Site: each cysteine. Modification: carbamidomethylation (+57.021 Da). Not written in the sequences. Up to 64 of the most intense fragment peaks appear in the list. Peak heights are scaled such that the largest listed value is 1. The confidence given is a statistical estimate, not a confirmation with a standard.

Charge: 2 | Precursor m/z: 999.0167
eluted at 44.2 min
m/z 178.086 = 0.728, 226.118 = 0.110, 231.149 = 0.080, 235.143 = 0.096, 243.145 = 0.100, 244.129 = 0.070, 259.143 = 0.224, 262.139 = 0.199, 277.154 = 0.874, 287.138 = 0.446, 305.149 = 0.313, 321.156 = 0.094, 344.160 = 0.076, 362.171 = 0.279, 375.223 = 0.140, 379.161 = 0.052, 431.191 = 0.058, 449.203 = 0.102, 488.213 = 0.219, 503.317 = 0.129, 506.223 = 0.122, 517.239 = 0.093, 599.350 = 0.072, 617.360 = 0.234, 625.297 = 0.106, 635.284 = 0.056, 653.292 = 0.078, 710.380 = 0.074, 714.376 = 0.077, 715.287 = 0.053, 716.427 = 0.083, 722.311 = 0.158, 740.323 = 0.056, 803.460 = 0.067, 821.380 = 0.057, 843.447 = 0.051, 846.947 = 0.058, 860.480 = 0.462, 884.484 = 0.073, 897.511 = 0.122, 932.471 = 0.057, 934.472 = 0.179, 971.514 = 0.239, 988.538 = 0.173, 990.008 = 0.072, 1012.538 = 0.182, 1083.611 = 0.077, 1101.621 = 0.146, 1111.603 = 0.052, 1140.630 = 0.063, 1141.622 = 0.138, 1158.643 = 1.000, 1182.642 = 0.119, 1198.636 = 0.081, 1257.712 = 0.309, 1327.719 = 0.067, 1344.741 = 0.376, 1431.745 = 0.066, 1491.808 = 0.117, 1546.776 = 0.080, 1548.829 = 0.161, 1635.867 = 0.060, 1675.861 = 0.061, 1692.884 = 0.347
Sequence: (ac)-YVGSGFSVGLQGSVNKIDK
ID confidence: moderate
Measured neutral mass: 1996.019 Da
Fragment assignments:
m/z 178.086 = 0.728 a1+, 226.118 = 0.110 ?, 231.149 = 0.080 ?, 235.143 = 0.096 ?, 243.145 = 0.100 int. NK, 244.129 = 0.070 y2-H2O+, 259.143 = 0.224 ?, 262.139 = 0.199 y2+, 277.154 = 0.874 a2+, 287.138 = 0.446 b2-H2O+, 305.149 = 0.313 b2+, 321.156 = 0.094 ?, 344.160 = 0.076 b3-H2O+, 362.171 = 0.279 b3+, 375.223 = 0.140 y3+, 379.161 = 0.052 int. SGFS, 431.191 = 0.058 b4-H2O+, 449.203 = 0.102 b4+, 488.213 = 0.219 b5-H2O+, 503.317 = 0.129 y4+, 506.223 = 0.122 b5+, 517.239 = 0.093 ?, 599.350 = 0.072 y5-H2O+, 617.360 = 0.234 y5+, 625.297 = 0.106 a6+, 635.284 = 0.056 b6-H2O+, 653.292 = 0.078 b6+, 710.380 = 0.074 ?, 714.376 = 0.077 ?, 715.287 = 0.053 ?, 716.427 = 0.083 y6+, 722.311 = 0.158 b7-H2O+, 740.323 = 0.056 b7+, 803.460 = 0.067 y7+, 821.380 = 0.057 b8-H2O+, 843.447 = 0.051 y8-NH3+, 846.947 = 0.058 y17++, 860.480 = 0.462 y8+, 884.484 = 0.073 ?, 897.511 = 0.122 ?, 932.471 = 0.057 ?, 934.472 = 0.179 ?, 971.514 = 0.239 y9-NH3+, 988.538 = 0.173 y9+, 990.008 = 0.072 parent-H2O++, 1012.538 = 0.182 ?, 1083.611 = 0.077 y10-H2O+, 1101.621 = 0.146 y10+, 1111.603 = 0.052 ?, 1140.630 = 0.063 y11-H2O+, 1141.622 = 0.138 y11-NH3+, 1158.643 = 1.000 y11+, 1182.642 = 0.119 ?, 1198.636 = 0.081 ?, 1257.712 = 0.309 y12+, 1327.719 = 0.067 y13-NH3+, 1344.741 = 0.376 y13+, 1431.745 = 0.066 ?, 1491.808 = 0.117 y14+, 1546.776 = 0.080 ?, 1548.829 = 0.161 y15+, 1635.867 = 0.060 y16+, 1675.861 = 0.061 y17-NH3+, 1692.884 = 0.347 y17+

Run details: Taxon: Flavobacterium johnsoniae UW101. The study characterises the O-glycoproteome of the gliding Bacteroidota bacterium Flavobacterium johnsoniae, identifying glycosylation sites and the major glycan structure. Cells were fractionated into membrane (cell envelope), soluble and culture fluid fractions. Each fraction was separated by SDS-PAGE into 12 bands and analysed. Conditions of this sample: strain: UW101; extract: SDS-PAGE gel bands, trypsin digest. Protein cleavage by trypsin. Instrument for these spectra: Orbitrap Fusion Lumos.